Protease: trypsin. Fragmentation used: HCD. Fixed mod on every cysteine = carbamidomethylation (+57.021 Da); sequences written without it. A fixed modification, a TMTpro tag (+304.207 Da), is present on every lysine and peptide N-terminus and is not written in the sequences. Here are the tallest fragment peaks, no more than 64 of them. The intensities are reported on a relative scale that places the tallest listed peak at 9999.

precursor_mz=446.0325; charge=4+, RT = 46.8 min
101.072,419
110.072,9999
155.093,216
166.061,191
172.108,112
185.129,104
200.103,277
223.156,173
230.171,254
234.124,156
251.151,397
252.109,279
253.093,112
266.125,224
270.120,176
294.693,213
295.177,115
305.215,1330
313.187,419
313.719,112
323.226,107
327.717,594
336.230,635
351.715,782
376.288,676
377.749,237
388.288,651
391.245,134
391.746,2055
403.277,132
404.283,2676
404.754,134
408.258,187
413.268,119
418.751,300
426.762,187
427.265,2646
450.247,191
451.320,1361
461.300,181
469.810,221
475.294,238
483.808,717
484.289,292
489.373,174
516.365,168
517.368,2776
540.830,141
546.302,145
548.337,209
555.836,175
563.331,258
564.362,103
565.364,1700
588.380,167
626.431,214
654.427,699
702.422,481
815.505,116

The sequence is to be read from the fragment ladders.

Precursor m/z 446.0325, charge 4+, neutral mass 1780.101 Da.

We read the y series from the C-terminus, starting from water plus a proton (19.018):
y1 451.320: +432.302 = K(+304.21)
y2 565.364: +114.044 = N
y3 702.422: +137.058 = H
y4 815.505: +113.083 = L/I
Intact peptide (MH+) less the final y ion: 965.60 = a gap of unknown composition

b-ion series, N-terminus onward, starting at 1.007 (a proton):
b1 404.283: +403.276 = V with the terminal +304.21
b2 517.368: +113.085 = L/I
b3 654.427: +137.059 = H

Given the precursor mass, the b ion at 654.427 and the y ion at 815.505 break bonds that are 312.18 apart: a mass that would fit R + R

These singly charged ions give only part of the sequence: VLH[312.18 Da]LHNK. L stands for leucine or isoleucine, which have the same mass.

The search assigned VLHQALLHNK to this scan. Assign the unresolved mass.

- QAL: calculated 312.180, observed 312.18
Calculated mass 1780.097 Da; observed 1780.101 Da.

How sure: confident, 99%
Peaks accounted for:
- 451.320: y(1) +K
- 565.364: y(2) +N
- 702.422: y(3) +H
- 351.715: y(3)(2+)
- 815.505: y(4) +L
- 408.258: y(4)(2+)
- 404.283: b(1) +V
- 517.368: b(2) +L
- 654.427: b(3) +H
- 327.717: b(3)(2+)
- 391.746: b(4)(2+) +Q
- 427.265: b(5)(2+) +A
- 483.808: b(6)(2+) +L
- 548.337: y(2)-17
- 555.836: y(7)-17(2+)
- 418.751: b(5)-17(2+)
- 475.294: b(6)-17(2+)
- 376.288: a(1)
- 489.373: a(2)
- 626.431: a(3)
- 172.108: int(QA-28)
- 185.129: int(AL)
- 200.103: int(QA)
- 223.156: int(LH-28)
- 251.151: int(LH)
- 252.109: int(HN)
- 266.125: int(HQ)
- 313.187: int(QAL)
- 450.247: int(LHQA)
- 101.072: Q immonium
- 110.072: H immonium
- 305.215: cleaved tag